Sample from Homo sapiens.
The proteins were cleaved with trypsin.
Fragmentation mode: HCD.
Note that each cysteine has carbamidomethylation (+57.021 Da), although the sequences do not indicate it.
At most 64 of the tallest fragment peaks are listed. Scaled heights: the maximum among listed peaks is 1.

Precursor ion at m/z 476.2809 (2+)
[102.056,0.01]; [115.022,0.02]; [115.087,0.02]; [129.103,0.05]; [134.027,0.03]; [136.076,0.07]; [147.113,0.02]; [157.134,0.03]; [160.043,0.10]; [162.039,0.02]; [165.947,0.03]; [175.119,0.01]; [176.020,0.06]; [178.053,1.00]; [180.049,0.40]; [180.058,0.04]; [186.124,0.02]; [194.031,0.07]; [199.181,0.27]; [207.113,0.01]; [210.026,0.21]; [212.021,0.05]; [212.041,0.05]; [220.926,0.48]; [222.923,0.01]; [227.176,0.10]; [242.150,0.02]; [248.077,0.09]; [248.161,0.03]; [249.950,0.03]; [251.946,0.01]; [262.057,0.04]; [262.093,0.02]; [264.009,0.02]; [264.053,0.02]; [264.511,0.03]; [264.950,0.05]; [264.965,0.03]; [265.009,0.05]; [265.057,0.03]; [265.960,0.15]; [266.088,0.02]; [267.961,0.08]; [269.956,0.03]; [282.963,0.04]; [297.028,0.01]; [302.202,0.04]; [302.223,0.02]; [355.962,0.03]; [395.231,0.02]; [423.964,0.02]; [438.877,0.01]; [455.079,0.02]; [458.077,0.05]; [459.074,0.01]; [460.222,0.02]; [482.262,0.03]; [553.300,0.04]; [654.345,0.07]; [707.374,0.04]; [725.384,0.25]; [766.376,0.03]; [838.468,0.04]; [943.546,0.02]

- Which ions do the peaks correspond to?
  199.181 -> a2, 725.384 -> y7, 227.176 -> b2, 654.345 -> y6, 129.103 -> y1-H2O, 553.300 -> y5, 838.468 -> y8, 707.374 -> y7-H2O, 248.161 -> y2, 482.262 -> y4, 147.113 -> y1, 395.231 -> y3

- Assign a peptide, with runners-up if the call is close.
  LLATASFTK
Confidence in the match: 99%
Close rivals: nothing close

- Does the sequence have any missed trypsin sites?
  There are none.

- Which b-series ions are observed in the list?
  b2.